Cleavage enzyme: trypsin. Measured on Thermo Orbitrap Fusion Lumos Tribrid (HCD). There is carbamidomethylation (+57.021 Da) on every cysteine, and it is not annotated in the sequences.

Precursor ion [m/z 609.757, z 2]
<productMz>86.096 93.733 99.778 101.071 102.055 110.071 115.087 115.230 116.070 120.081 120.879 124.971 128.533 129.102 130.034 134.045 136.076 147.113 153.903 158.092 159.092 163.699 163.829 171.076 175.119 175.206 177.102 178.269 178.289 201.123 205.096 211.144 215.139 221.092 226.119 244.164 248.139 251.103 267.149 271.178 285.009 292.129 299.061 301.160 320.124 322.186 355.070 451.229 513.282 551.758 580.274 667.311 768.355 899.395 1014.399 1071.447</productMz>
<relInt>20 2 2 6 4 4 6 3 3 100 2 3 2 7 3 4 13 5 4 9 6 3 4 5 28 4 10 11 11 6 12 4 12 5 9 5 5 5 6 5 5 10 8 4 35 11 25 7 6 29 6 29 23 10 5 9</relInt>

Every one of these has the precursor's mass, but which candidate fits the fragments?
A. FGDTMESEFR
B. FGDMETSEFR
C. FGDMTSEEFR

C fits best.

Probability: 99%
Peak identities:
| m/z | ion |
|---|---|
| 175.119 | y1 |
| 322.186 | y2 |
| 451.229 | y3 |
| 580.274 | y4 |
| 667.311 | y5 |
| 768.355 | y6 |
| 899.395 | y7 |
| 1071.447 | y9 |
| 205.096 | b2 |
| 320.124 | b3 |
| 158.092 | y1-NH3 |
| 177.102 | a2 |
| 292.129 | a3 |
| 102.055 | immonium E |
| 120.081 | immonium F |